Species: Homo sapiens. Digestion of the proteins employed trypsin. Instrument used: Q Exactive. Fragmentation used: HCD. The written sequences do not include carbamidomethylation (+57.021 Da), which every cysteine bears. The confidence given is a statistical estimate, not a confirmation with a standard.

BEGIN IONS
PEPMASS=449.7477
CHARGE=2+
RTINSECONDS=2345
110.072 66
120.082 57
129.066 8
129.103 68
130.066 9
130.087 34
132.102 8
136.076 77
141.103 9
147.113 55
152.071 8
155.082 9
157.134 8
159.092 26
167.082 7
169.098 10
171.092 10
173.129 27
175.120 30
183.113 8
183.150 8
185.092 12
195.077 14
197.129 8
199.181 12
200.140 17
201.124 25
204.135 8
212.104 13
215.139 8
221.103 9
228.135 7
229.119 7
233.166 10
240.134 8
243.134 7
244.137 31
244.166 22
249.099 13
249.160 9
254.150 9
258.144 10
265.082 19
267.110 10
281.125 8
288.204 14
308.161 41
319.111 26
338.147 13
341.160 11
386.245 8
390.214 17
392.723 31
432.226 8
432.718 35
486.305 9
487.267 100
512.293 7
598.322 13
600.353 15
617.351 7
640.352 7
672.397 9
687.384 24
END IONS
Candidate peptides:
1) NPSLPGWK (very high)
PTMs: none
Precursor mass error: +11.1 ppm
Intensity explained: 36%
From protein: Phosphoenolpyruvate carboxykinase, cytosolic [GTP] (PCK1, P35558)
Measured neutral mass: 897.481 Da
Termini: one end was not made by the enzyme
Assigned peaks: 129.103 -> y1-H2O; 130.087 -> y1-NH3; 147.113 -> y1; 159.092 -> imm(W); 195.077 -> b2-NH3; 212.104 -> b2; 244.137 -> y4(2+); 281.125 -> b3-H2O; 341.160 -> PGW internal; 390.214 -> y3; 392.723 -> y7(2+); 487.267 -> y4; 600.353 -> y5; 687.384 -> y6